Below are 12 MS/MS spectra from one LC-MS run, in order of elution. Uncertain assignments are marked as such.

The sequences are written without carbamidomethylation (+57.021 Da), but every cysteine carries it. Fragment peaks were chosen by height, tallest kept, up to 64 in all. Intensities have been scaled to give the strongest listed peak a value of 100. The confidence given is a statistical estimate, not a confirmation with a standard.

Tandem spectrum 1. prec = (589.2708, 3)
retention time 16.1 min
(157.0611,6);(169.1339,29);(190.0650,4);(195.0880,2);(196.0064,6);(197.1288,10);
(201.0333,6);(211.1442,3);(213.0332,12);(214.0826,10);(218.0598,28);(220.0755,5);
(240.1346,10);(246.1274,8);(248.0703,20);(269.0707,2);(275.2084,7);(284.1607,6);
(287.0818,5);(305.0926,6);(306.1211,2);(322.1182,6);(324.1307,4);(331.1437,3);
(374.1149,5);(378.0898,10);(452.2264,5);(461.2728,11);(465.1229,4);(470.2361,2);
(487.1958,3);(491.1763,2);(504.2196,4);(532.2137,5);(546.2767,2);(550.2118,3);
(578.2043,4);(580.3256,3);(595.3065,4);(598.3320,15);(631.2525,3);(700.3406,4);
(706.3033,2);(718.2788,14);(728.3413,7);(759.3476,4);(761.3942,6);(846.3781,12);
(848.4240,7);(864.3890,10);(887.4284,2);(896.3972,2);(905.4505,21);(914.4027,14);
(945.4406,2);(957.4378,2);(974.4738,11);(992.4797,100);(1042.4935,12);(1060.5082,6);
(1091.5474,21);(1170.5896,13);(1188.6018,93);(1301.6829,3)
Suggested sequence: SCGCLPVSGSYHGEKK [0.99]
Intensity explained: 72%
Explained peaks:
internal PV-CO: 169.13
internal CG-CO: 190.07
internal HG: 195.09
internal PV: 197.13
internal LP: 211.14
internal CG: 218.06
a2: 220.08
b2: 248.07
y2: 275.21
internal PVS: 284.16
b3-H2O: 287.08
b3: 305.09
internal HGE-H2O: 306.12
internal HGE: 324.13
internal GCL: 331.14
internal CGC: 378.09
internal HGEK: 452.23
y4: 461.27
b4: 465.12
internal YHGE: 487.20
internal CGCL: 491.18
y10++: 546.28
a5: 550.21
b5: 578.20
y5-H2O: 580.33
y5: 598.33
y6: 761.39
y7: 848.42
y8: 905.45
y9-H2O: 974.47
y9: 992.48
y10: 1091.55
y11-H2O: 1170.59
y11: 1188.60
y12: 1301.68

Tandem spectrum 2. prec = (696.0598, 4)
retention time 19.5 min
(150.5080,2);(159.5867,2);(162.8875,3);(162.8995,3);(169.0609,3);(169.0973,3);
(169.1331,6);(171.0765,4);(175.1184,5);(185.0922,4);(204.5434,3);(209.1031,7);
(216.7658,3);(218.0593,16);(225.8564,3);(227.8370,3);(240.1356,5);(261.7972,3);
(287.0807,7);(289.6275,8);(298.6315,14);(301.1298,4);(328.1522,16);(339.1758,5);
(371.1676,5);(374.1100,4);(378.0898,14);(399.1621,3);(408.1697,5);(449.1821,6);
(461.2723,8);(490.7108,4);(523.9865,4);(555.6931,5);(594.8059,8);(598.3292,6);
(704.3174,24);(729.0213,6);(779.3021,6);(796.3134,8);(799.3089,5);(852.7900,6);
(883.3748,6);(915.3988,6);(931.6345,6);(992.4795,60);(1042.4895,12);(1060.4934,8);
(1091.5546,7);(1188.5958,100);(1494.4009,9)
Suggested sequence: HAHYSMSTTSCGCLPVSGSYHGEKK [0.90]
Intensity explained: 60%
Explained peaks:
b2: 209.10
internal CG: 218.06
b5-H2O++: 289.63
b5++: 298.63
internal HY: 301.13
b3-H2O: 328.15
internal CGC: 378.09
b8-H2O++: 449.18
y4: 461.27
y11++: 594.81
y5: 598.33
b7-H2O: 796.31
y9: 992.48
y10: 1091.55
y11: 1188.60

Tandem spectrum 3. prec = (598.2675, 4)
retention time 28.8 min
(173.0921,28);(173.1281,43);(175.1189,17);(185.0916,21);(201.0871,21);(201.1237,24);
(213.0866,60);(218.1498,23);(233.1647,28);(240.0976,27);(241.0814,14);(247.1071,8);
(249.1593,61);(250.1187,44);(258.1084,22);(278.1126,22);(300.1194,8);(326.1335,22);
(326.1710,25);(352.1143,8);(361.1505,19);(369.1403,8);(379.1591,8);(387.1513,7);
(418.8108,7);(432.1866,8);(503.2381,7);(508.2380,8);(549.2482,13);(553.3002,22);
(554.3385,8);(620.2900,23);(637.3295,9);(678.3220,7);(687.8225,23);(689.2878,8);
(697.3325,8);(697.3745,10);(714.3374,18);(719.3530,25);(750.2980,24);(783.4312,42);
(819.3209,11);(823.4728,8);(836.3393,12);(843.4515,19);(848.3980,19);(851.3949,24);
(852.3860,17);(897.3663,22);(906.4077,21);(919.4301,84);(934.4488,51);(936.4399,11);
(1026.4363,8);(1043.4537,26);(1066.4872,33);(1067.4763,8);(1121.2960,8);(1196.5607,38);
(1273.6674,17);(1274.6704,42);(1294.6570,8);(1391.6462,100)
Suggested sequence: NYTAEQEYPDLSQHNNHMAK [0.90]
Intensity explained: 31%
Explained peaks:
y2-NH3: 201.12
y2: 218.15
a2: 250.12
b2: 278.11
internal PDL: 326.17
b3-H2O: 361.15
internal EQE-H2O: 369.14
b3: 379.16
internal EQE: 387.15
b4-H2O: 432.19
internal PDLSQH: 678.32
y12-NH3++: 687.82
b6-H2O: 689.29
y6: 714.34
b7-NH3: 819.32
b7: 836.34
y7: 851.39
y15++: 906.41
y9: 1066.49
y12: 1391.65

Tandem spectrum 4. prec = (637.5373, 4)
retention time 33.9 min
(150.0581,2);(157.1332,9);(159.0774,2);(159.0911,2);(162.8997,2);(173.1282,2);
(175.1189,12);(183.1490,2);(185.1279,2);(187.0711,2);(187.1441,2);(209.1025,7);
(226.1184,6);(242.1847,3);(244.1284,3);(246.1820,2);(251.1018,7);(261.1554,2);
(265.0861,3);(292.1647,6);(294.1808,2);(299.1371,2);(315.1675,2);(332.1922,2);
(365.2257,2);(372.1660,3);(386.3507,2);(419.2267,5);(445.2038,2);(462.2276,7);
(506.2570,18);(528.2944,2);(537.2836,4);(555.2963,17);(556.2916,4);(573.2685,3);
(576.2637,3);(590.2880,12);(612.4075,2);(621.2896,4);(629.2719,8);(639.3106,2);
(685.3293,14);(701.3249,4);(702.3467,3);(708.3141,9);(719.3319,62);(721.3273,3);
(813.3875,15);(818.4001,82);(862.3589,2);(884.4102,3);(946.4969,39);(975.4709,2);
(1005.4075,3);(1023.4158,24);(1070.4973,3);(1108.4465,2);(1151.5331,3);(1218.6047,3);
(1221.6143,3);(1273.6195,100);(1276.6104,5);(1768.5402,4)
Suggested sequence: AIAHYEQAADYYKGEESN(deam)SSANK [0.99]
Intensity explained: 23%
Explained peaks:
a2: 157.13
b2: 185.13
y2-NH3: 244.13
y2: 261.16
y3-NH3: 315.17
y3: 332.19
internal AHY: 372.17
y4: 419.23
y5: 506.26
a5: 528.29
b5: 556.29
y11++: 576.26
y6: 621.29
b6: 685.33
y7: 708.31
b7: 813.39
b8: 884.41
y10-H2O: 1005.41
y10: 1023.42
b10: 1070.50
y11: 1151.53

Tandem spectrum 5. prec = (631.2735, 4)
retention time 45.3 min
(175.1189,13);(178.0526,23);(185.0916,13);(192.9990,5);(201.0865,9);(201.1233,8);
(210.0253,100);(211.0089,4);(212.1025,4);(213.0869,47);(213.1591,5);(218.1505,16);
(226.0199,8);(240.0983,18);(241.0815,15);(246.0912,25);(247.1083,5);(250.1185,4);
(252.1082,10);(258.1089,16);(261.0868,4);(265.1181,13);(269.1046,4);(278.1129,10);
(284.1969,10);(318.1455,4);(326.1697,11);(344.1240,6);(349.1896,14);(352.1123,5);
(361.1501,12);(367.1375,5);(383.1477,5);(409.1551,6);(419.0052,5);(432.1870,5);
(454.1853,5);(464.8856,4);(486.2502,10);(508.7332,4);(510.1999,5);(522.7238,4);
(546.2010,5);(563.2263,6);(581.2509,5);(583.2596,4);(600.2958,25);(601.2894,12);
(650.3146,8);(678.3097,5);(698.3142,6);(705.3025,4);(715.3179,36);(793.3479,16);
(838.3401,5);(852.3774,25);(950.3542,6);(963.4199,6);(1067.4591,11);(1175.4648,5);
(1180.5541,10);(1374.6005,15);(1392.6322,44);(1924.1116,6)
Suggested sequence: MNYTAEQEYPDLSQHN(deam)NHMAK [0.95]
Intensity explained: 39%
Explained peaks:
y2-NH3: 201.12
y2: 218.15
b2: 246.09
internal PDL: 326.17
y3: 349.19
internal HN(deam)N: 367.14
internal NHM: 383.15
b3: 409.16
internal NHMA: 454.19
y12+++: 464.89
y4: 486.25
b4: 510.20
b5-H2O: 563.23
y5-NH3: 583.26
y5: 600.30
y18+++: 705.30
y6: 715.32
b7: 838.34
y7: 852.38
b8-NH3: 950.35
y8-NH3: 963.42
y9: 1067.46
y10: 1180.55
y12: 1392.63

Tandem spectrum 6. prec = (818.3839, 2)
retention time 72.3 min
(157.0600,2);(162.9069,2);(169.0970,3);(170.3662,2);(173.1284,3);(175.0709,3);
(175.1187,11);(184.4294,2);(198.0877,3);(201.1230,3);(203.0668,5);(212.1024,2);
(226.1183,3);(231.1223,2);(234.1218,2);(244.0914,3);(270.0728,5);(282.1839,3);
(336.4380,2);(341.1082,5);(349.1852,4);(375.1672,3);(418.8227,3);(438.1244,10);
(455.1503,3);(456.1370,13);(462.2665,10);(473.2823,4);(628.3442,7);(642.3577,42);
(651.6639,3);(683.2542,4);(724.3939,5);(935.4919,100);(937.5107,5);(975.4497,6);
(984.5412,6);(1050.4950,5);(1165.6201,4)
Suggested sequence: QGGDDLDPNYVLSSR [0.90]
Intensity explained: 55%
Explained peaks:
internal SS-H2O: 157.06
internal LS-CO: 173.13
internal SS: 175.07
y1: 175.12
internal LS: 201.12
internal PN: 212.10
b4-NH3: 341.11
y3: 349.19
internal PNY: 375.17
b5-H2O: 455.15
b5-NH3: 456.14
y4: 462.27
y6: 724.39
y8: 935.49

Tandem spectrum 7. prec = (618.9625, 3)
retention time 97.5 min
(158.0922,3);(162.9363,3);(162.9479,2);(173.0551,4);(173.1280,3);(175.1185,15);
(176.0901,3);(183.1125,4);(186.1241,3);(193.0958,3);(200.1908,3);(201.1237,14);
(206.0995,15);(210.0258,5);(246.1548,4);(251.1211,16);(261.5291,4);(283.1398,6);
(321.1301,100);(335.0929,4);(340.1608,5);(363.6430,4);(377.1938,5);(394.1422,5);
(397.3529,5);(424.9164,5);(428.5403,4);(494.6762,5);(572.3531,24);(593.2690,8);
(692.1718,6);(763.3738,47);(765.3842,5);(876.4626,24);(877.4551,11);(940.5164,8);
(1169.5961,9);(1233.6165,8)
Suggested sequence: MFDLN(deam)GDGKLGLSEMAR [0.90]
Intensity explained: 34%
Explained peaks:
y1-NH3: 158.09
y1: 175.12
y2: 246.15
a2: 251.12
y3: 377.19
b3: 394.14
y5: 593.27
y7: 763.37
y8: 876.46
y12: 1233.62

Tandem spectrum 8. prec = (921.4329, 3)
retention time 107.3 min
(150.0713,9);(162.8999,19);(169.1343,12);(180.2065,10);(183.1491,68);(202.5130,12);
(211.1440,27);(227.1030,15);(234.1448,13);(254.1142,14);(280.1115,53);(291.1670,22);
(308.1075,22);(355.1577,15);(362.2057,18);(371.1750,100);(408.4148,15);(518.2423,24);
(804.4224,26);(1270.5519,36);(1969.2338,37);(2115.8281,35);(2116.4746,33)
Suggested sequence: PLCFIFSSPVGCKPEQQMMYAGSK [0.90]
Intensity explained: 57%
Explained peaks:
a2: 183.15
b2: 211.14
internal PE: 227.10
y2: 234.14
internal CF-CO: 280.11
y3: 291.17
internal CF: 308.11
y4: 362.21
b3: 371.18
b4: 518.24

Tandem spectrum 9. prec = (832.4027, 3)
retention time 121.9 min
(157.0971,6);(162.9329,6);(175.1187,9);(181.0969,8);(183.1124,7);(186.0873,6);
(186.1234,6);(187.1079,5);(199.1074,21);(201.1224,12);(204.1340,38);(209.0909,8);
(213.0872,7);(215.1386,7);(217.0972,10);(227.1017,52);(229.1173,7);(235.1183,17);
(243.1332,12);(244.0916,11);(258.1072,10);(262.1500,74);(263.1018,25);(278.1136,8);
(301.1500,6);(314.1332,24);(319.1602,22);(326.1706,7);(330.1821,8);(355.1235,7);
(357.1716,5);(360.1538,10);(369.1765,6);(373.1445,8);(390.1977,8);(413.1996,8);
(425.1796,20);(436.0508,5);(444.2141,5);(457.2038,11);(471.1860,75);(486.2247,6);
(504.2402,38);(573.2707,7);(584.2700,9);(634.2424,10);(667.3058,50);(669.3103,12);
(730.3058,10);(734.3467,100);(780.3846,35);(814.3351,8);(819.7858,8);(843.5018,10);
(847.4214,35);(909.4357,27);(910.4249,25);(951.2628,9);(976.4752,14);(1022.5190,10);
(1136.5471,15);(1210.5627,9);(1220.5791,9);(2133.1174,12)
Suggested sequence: IDQENFLSPEVSGGIELYNADGK [0.90]
Intensity explained: 33%
Explained peaks:
y2-H2O: 186.12
y2-NH3: 187.11
a2: 201.12
y2: 204.13
b2: 229.12
internal ADG: 244.09
y3-H2O: 301.15
internal SPE: 314.13
y3: 319.16
internal PEV: 326.17
b3: 357.17
y4: 390.20
internal SPEV: 413.20
b4: 486.22
y5: 504.24
y6: 667.31
b6-NH3: 730.31
y7: 780.38
y8: 909.44
y9: 1022.52
y11: 1136.55

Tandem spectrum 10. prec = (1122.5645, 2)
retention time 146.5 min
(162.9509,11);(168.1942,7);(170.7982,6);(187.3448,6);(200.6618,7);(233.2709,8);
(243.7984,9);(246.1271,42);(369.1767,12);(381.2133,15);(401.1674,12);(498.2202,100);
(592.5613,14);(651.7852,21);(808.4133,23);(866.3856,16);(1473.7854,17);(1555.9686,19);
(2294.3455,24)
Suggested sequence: CLPPSTDPAEAIAIGAVEASFK [0.60]
Explained peaks:
a2: 246.13
internal PAEA: 369.18
y3: 381.21
internal PSTD: 401.17
internal PPSTD: 498.22
y8: 808.41
y15: 1473.79

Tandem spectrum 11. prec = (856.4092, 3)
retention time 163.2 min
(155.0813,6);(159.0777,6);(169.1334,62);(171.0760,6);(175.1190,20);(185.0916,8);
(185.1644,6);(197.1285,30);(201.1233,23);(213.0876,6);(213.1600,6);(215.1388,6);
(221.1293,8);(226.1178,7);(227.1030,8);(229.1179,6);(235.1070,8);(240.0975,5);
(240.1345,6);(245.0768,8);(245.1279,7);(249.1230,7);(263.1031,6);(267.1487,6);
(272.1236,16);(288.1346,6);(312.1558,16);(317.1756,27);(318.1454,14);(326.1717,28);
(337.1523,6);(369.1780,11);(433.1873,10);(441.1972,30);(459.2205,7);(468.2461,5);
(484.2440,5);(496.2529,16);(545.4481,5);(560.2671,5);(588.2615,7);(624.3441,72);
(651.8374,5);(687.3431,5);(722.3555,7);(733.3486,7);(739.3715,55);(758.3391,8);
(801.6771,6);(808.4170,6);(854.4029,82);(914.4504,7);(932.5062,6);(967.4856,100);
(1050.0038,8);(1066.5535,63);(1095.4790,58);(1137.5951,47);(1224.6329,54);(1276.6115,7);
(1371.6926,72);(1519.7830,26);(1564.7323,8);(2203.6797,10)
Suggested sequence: VGDPVEDFSTFFSAVIDDKSFSR selected as M+2 [0.99]
Intensity explained: 75%
Explained peaks:
internal SA: 159.08
internal PV-CO: 169.13
y1: 175.12
internal DP-CO: 185.09
internal VI-CO: 185.16
internal PV: 197.13
internal VE-CO: 201.12
internal DP: 213.09
internal VI: 213.16
internal TF-CO: 221.13
internal VE: 229.12
internal FS: 235.11
internal ED: 245.08
y2-NH3: 245.13
internal TF: 249.12
internal DF: 263.10
b3: 272.12
internal DPV: 312.16
internal PVE: 326.17
b4: 369.18
internal DPVE: 441.20
b5: 468.25
y8++: 484.24
y4: 496.25
y5: 624.34
y6-NH3: 722.36
y6: 739.37
y7: 854.40
y8: 967.49
y9: 1066.55
y10: 1137.60
y11: 1224.63
y12: 1371.69

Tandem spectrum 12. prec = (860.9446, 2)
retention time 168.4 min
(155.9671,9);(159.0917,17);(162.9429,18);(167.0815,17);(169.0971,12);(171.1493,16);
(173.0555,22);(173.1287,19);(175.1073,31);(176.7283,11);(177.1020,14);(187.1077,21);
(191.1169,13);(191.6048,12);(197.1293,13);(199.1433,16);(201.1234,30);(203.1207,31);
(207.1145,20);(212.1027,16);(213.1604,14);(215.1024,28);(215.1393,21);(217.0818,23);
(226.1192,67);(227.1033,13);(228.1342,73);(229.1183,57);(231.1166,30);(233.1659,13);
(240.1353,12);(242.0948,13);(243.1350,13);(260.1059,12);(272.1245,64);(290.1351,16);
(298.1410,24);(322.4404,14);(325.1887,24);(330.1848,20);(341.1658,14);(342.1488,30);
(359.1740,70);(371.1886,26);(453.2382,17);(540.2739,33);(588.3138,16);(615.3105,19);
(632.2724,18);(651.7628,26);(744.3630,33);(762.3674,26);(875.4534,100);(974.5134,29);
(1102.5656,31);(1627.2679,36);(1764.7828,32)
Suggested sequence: LGFSEVELVQMVVDGV [0.90]
Intensity explained: 32%
Explained peaks:
y2: 175.11
y3-H2O: 272.12
y3: 290.14
internal MVV: 330.18
internal VQM: 359.17
y4-H2O: 371.19
b6-H2O: 615.31
b7-H2O: 744.36
b7: 762.37
b8: 875.45
b9: 974.51
b10: 1102.57

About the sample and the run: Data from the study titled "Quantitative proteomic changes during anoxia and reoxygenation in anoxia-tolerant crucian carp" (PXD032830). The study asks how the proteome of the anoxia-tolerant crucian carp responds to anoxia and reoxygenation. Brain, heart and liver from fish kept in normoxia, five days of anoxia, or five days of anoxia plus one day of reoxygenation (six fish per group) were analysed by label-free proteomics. Peptides were generated by digestion with trypsin. Spectra were acquired on Q Exactive.